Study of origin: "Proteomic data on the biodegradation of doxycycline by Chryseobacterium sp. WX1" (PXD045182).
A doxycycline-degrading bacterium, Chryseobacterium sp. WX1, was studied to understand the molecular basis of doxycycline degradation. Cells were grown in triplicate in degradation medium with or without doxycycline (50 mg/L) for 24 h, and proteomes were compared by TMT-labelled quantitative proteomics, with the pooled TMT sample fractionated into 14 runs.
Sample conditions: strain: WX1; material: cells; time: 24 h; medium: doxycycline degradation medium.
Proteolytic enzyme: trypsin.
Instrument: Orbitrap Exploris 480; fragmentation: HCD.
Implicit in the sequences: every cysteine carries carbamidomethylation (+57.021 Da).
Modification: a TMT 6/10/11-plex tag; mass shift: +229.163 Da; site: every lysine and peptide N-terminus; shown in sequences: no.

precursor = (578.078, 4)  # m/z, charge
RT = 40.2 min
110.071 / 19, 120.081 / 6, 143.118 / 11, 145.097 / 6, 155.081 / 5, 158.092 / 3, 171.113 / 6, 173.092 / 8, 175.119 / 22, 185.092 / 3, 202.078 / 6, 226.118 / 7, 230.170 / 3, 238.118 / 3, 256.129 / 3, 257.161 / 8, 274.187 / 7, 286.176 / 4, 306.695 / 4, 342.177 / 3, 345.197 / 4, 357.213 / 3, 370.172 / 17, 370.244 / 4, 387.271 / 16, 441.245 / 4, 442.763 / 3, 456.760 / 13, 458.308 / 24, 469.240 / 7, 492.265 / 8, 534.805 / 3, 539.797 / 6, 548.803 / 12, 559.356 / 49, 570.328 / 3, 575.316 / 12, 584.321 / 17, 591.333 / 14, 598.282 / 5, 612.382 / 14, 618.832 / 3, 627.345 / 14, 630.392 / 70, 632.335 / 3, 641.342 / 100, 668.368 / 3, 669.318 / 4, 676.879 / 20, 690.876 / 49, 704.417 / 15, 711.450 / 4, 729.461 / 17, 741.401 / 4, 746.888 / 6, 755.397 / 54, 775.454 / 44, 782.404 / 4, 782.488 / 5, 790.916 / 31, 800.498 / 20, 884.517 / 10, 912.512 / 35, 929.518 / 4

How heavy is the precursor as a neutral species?
Subtract 1.00728 from the m/z and multiply the result by 4: 2308.283 Da.

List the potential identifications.
DFVIAHPSANVEAVATALVR
Conf.: secure, 99%

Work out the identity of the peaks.
641.342 = b10(2+) | 630.392 = y6 | 755.397 = b12(2+) | 559.356 = y5 | 690.876 = b11(2+) | 775.454 = b5 | 912.512 = b6 | 790.916 = b13(2+) | 458.308 = y4 | 175.119 = y1 | 800.498 = y8 | 110.071 = immonium H | 729.461 = y7 | 370.172 = internal-PSAN | 584.321 = b9(2+) | 387.271 = y3 | 704.417 = b4 | 591.333 = b3 | 612.382 = y6-H2O | 456.760 = b6(2+) | 575.316 = b9-H2O(2+) | 548.803 = b8(2+) | 143.118 = internal-AV-CO | 884.517 = a6 | 492.265 = b2 | 173.092 = internal-AT | 257.161 = y2-NH3 | 469.240 = internal-PSANV | 274.187 = y2 | 171.113 = internal-AV | 120.081 = immonium F | 145.097 = internal-AT-CO | 539.797 = b8-H2O(2+) | 746.888 = b12-NH3(2+) | 598.282 = internal-PSANVE | 782.488 = y8-H2O | 155.081 = internal-AT-H2O | 711.450 = y7-H2O | 345.197 = b1 | 370.244 = y3-NH3 | 306.695 = y6-H2O(2+) | 782.404 = b13-NH3(2+) | 286.176 = internal-TAL | 158.092 = y1-NH3 | 230.170 = intact tag | 632.335 = b10-H2O(2+) | 357.213 = internal-ATAL | 238.118 = internal-PSA-H2O | 256.129 = internal-PSA | 185.092 = internal-PS